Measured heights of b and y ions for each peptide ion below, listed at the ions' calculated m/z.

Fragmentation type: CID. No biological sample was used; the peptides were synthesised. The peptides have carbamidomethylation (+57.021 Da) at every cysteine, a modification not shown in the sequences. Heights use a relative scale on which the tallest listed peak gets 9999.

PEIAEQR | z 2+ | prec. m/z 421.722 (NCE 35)
175.119 : 600 <y1>
227.103 : 6000 <b2>
303.178 : 3501 <y2>
308.674 : 100 <y5(2+)>
340.187 : 2199 <b3>
373.196 : 200 <y6(2+)>
411.224 : 800 <b4>
432.220 : 1100 <y3>
503.257 : 5097 <y4>
540.266 : 1300 <b5>
616.341 : 9999 <y5>
668.325 : 200 <b6>
745.384 : 1600 <y6>

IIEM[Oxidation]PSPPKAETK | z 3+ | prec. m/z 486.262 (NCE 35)
227.175 : 900 <b2>
248.160 : 500 <y2>
356.218 : 100 <b3>
385.724 : 200 <y7(2+)>
448.240 : 200 <y4>
477.766 : 1000 <y9(2+)>
503.253 : 200 <b4>
551.284 : 500 <y10(2+)>
600.306 : 100 <b5>
605.313 : 600 <b11(2+)>
615.805 : 9999 <y11(2+)>
672.347 : 1700 <y12(2+)>
673.388 : 400 <y6>
770.441 : 200 <y7>
954.525 : 300 <y9>

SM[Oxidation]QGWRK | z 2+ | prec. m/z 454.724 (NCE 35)
147.113 : 737 <y1>
235.075 : 1999 <b2>
303.214 : 1473 <y2>
337.690 : 2106 <y5(2+)>
363.133 : 1053 <b3>
381.671 : 842 <b6(2+)>
411.208 : 2737 <y6(2+)>
420.155 : 632 <b4>
489.293 : 1263 <y3>
546.315 : 6738 <y4>
606.234 : 421 <b5>
674.373 : 9999 <y5>
762.335 : 2420 <b6>

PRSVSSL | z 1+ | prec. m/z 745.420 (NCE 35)
254.161 : 7997 <b2>
306.166 : 1899 <y3>
341.193 : 2700 <b3>
405.234 : 2800 <y4>
440.262 : 2099 <b4>
492.266 : 1600 <y5>
527.294 : 2500 <b5>
614.326 : 9999 <b6>
648.367 : 4399 <y6>

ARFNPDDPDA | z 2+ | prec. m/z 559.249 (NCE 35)
205.082 : 200 <y2>
228.146 : 300 <b2>
302.135 : 4899 <y3>
375.214 : 200 <b3>
408.685 : 300 <b7(2+)>
417.162 : 900 <y4>
457.212 : 700 <b8(2+)>
489.257 : 2900 <b4>
514.725 : 5898 <b9(2+)>
523.731 : 500 <y9(2+)>
532.189 : 200 <y5>
586.310 : 200 <b5>
629.241 : 2400 <y6>
701.337 : 1200 <b6>
743.284 : 200 <y7>
816.363 : 9999 <b7>
890.353 : 400 <y8>
913.416 : 100 <b8>
1028.443 : 200 <b9>

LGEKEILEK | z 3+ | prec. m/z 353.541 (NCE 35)
147.113 : 300 <y1>
171.113 : 300 <b2>
195.123 : 200 <y3(2+)>
251.665 : 300 <y4(2+)>
276.155 : 9999 <y2>
279.150 : 400 <b5(2+)>
335.692 : 1999 <b6(2+)>
380.234 : 300 <y6(2+)>
389.239 : 1200 <y3>
392.234 : 300 <b7(2+)>
444.755 : 800 <y7(2+)>
456.755 : 100 <b8(2+)>
473.266 : 9501 <y8(2+)>
502.324 : 100 <y4>
557.293 : 400 <b5>
670.377 : 200 <b6>

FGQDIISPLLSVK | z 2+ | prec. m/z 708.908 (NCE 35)
333.156 : 1300 <b3>
446.297 : 300 <y4>
448.183 : 1100 <b4>
542.834 : 800 <y10(2+)>
561.267 : 2600 <b5>
606.864 : 500 <y11(2+)>
656.434 : 2500 <y6>
674.351 : 2099 <b6>
743.466 : 6899 <y7>
761.383 : 500 <b7>
856.550 : 9999 <y8>
858.436 : 200 <b8>
969.634 : 1300 <y9>
971.520 : 200 <b9>
1084.604 : 1999 <b10>
1171.636 : 100 <b11>
1270.704 : 200 <b12>

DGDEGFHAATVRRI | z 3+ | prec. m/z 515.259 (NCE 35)
173.056 : 513 <b2>
288.203 : 1410 <y2>
358.232 : 385 <y6(2+)>
393.751 : 1795 <y7(2+)>
417.125 : 385 <b4>
450.678 : 385 <b9(2+)>
462.280 : 2949 <y8(2+)>
474.147 : 257 <b5>
501.202 : 257 <b10(2+)>
535.815 : 1667 <y9(2+)>
564.325 : 9999 <y10(2+)>
621.215 : 385 <b6>
628.786 : 5000 <b12(2+)>
686.360 : 4618 <y12(2+)>
706.837 : 257 <b13(2+)>
715.457 : 641 <y6>
758.274 : 257 <b7>

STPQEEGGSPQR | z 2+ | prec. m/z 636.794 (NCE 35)
400.230 : 400 <y3>
487.262 : 200 <y4>
543.241 : 9999 <b5>
544.284 : 300 <y5>
601.305 : 500 <y6>
672.284 : 100 <b6>
730.348 : 300 <y7>
859.390 : 200 <y8>
873.358 : 200 <b9>
1084.502 : 300 <y10>

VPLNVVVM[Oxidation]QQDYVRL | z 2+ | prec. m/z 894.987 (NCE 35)
288.203 : 1500 <y2>
310.213 : 300 <b3>
387.271 : 1300 <y3>
424.255 : 3200 <b4>
523.324 : 4199 <b5>
534.761 : 200 <y8(2+)>
550.335 : 3798 <y4>
622.392 : 3401 <b6>
633.829 : 100 <y10(2+)>
665.362 : 2700 <y5>
683.363 : 300 <y11(2+)>
721.461 : 1899 <b7>
740.385 : 400 <y12(2+)>
793.420 : 2400 <y6>
796.927 : 300 <y13(2+)>
829.440 : 8500 <b14(2+)>
845.453 : 1999 <y14(2+)>
868.496 : 900 <b8>
921.479 : 3701 <y7>
996.555 : 900 <b9>
1068.514 : 8100 <y8>
1124.613 : 1000 <b10>
1167.583 : 9999 <y9>
1239.640 : 2099 <b11>
1266.651 : 9701 <y10>
1365.719 : 2099 <y11>
1402.703 : 1000 <b12>
1479.762 : 1700 <y12>
1501.772 : 1700 <b13>
1592.846 : 800 <y13>

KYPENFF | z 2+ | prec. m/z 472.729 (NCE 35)
166.086 : 3798 <y1>
292.166 : 1999 <b2>
313.155 : 1600 <y2>
389.218 : 1400 <b3>
390.190 : 9999 <b6(2+)>
427.198 : 1700 <y3>
518.261 : 500 <b4>
556.240 : 300 <y4>
632.304 : 1600 <b5>
653.293 : 3000 <y5>
779.372 : 9999 <b6>
816.356 : 100 <y6>